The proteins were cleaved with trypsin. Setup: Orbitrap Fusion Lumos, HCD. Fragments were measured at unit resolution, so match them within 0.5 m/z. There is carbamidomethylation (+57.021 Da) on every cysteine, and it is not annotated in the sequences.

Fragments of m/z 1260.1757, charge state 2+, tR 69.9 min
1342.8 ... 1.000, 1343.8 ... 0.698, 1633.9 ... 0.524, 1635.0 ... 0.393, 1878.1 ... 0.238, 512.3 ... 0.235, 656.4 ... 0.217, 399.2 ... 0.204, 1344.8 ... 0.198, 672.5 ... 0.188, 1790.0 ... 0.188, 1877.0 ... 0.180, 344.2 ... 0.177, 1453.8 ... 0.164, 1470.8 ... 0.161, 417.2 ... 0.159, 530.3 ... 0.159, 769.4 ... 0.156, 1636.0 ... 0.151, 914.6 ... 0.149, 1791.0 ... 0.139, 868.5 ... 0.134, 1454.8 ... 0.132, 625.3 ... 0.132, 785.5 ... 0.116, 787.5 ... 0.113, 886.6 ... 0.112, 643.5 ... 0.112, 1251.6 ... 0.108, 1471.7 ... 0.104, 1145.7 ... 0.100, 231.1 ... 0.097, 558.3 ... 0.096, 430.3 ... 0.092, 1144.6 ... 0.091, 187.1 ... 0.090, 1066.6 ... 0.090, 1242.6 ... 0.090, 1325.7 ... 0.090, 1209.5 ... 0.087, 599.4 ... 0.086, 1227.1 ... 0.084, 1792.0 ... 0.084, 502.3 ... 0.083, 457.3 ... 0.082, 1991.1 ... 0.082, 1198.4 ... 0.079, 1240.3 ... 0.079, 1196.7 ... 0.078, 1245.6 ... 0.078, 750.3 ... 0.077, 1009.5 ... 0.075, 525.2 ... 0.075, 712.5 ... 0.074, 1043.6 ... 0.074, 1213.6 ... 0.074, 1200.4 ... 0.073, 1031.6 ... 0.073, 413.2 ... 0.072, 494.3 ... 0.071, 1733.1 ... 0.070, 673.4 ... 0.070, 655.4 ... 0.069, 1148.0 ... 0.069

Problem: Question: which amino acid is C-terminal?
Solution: Lysine, written K.

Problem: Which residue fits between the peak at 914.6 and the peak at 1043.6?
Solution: The gap comes to 129.0. The residue that fits is glutamate (E), residue mass 129.0.

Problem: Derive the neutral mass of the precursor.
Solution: Subtract 1.00728 from the m/z and multiply the result by 2: 2518.337 Da.

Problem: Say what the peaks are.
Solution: 187.1 b2; 399.2 b4-H2O; 413.2 y4-NH3; 417.2 b4; 430.3 y4; 502.3 a5; 512.3 b5-H2O; 530.3 b5; 558.3 y5; 625.3 b6-H2O; 643.5 b6; 655.4 y6-NH3; 672.5 y6; 673.4 y6 isotope; 712.5 b7-H2O; 769.4 b8-H2O; 785.5 y7; 787.5 b8; 868.5 b9-H2O; 886.6 b9; 914.6 y8; 1031.6 b10-H2O; 1043.6 y9; 1144.6 y10; 1245.6 y11; 1325.7 y12-NH3; 1342.8 y12; 1343.8 y12 isotope; 1453.8 y13-NH3; 1454.8 y13-NH3 isotope; 1470.8 y13; 1471.7 y13 isotope; 1633.9 y14; 1635.0 y14 isotope; 1733.1 y15; 1790.0 y16; 1791.0 y16 isotope; 1877.0 y17; 1878.1 y17 isotope

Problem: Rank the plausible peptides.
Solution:
1. SVTELLSGVYQPTTEELNQGLLK [good, 90%]

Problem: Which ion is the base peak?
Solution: m/z 1342.8 represents y12, namely the last 12 residues (PTTEELNQGLLK), charge 1+.

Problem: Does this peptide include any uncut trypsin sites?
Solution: No missed cleavages.